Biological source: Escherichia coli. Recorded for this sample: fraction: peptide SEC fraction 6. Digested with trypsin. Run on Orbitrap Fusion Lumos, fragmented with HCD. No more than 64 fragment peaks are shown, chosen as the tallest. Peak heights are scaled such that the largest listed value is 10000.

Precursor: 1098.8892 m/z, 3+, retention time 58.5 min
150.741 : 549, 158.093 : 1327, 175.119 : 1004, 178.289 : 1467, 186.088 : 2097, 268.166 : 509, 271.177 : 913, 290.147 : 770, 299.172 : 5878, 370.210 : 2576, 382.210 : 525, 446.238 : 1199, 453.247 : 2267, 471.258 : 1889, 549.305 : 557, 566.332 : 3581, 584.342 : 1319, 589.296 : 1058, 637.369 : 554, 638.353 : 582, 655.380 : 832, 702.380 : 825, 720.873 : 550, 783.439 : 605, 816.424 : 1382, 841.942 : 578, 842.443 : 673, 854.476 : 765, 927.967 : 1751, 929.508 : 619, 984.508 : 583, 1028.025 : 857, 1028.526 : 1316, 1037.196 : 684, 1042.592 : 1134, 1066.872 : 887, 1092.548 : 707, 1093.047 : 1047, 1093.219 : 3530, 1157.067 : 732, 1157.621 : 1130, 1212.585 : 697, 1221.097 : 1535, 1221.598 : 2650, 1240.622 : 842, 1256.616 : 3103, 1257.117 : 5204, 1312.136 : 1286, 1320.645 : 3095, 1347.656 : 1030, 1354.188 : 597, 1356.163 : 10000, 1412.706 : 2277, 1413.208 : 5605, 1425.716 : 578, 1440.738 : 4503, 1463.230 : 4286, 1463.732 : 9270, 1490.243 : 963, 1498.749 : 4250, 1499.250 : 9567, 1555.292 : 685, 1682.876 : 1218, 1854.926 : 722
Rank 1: NALATIAQAQEESLGDNKPADDLLNLE(me)GVDR
How sure: good, 90%
Mods: methylation on E27 | Molecular formula: C138H228N40O53 | Error: +2.5 ppm | Organism: Escherichia coli | Order taken from the database: N1-A2, G15-D16, N17-K18, P19-D21, G28-V29
Annotation:
175.119 → y1
290.147 → y2
446.238 → y4
589.296 → y5
702.380 → y6
816.424 → y7
929.508 → y8
1042.592 → y9
1157.621 → y10
720.873 → y13++
1682.876 → y15
841.942 → y15++
984.508 → y18++
1028.025 → y19++
1092.548 → y20++
1157.067 → y21++
1221.097 → y22++
1256.616 → y23++
1320.645 → y24++
1356.163 → y25++
1412.706 → y26++
1463.230 → y27++
1498.749 → y28++
1555.292 → y29++
1037.196 → y29+++
186.088 → b2
299.172 → b3
370.210 → b4
471.258 → b5
584.342 → b6
655.380 → b7
783.439 → b8
854.476 → b9
1240.622 → b12
1440.738 → b14
1854.926 → b18
927.967 → b18++
1212.585 → y22-NH3++
1312.136 → y24-NH3++
1347.656 → y25-NH3++
1490.243 → y28-NH3++
453.247 → b5-H2O
566.332 → b6-H2O
637.369 → b7-H2O
638.353 → b7-NH3
158.093 → a2
271.177 → a3
1093.219 → parent-NH3+++
842.443 → y15++ 13C
1028.526 → y19++ 13C
1093.047 → y20++ 13C
1221.598 → y22++ 13C
1257.117 → y23++ 13C
1413.208 → y26++ 13C
1463.732 → y27++ 13C
1499.250 → y28++ 13C